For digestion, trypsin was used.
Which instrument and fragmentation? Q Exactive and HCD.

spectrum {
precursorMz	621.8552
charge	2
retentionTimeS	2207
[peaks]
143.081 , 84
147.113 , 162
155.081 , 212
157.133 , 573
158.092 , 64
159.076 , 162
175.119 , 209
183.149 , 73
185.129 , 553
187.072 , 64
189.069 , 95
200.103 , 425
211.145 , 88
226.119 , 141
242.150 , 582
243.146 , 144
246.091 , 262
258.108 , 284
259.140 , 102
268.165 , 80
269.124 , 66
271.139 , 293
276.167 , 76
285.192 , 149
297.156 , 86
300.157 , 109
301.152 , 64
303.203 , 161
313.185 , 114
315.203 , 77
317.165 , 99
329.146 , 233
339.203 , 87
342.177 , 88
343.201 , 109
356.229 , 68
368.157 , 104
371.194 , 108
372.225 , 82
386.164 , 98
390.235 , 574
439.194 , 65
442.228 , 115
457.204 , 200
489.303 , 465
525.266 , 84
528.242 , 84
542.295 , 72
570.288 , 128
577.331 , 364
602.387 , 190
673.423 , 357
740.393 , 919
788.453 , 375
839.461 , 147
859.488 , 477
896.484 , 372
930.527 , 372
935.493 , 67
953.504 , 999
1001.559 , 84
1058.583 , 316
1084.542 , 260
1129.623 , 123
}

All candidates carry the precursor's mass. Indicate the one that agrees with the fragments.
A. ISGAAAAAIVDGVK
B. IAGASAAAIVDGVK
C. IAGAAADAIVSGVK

Choice C (IAGAAADAIVSGVK).

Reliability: 99%
Annotation:
147.113: y1
303.203: y3
390.235: y4
489.303: y5
602.387: y6
673.423: y7
788.453: y8
859.488: y9
930.527: y10
1001.559: y11
1058.583: y12
1129.623: y13
185.129: b2
242.150: b3
313.185: b4
570.288: b7
285.192: y3-18
372.225: y4-18
157.133: a2
542.295: a7
143.081: AA internal
159.076: AD-28 internal
187.072: AD internal
200.103: AGA internal
258.108: AAD internal
271.139: AGAA internal
300.157: DAI internal
329.146: AAAD internal
371.194: ADAI internal